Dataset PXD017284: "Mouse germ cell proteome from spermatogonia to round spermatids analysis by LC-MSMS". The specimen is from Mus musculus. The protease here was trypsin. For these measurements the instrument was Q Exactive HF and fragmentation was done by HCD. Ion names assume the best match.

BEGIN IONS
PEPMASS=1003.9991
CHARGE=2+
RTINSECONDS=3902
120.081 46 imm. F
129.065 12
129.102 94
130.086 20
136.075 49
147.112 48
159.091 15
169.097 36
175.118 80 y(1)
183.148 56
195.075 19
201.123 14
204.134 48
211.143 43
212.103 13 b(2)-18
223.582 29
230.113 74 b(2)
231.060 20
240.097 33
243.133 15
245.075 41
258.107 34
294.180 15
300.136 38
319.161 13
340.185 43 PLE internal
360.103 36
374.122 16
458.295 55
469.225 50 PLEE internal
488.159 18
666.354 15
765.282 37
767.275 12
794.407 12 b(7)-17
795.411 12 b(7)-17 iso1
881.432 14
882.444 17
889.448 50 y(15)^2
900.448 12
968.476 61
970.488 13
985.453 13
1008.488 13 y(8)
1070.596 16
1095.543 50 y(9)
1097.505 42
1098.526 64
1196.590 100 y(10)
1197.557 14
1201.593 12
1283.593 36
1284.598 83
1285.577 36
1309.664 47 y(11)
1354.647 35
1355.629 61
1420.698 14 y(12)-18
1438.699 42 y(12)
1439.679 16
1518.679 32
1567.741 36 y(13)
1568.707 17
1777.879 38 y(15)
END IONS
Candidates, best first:
1) TQPLEELTSFQEETAKR | 90%
Modifications: none | Elemental formula: C86H139N23O32 | Calculated monoisotopic mass: 2005.9956 Da | Precursor error: -6.0 ppm | Explained intensity: 33% | Cleavages seen: 8 of 16 | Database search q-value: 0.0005 | From protein: Proliferation marker protein Ki-67 (Mki67, E9PVX6) | Order taken from the database: T1-Q2, P3-L4, F10-K16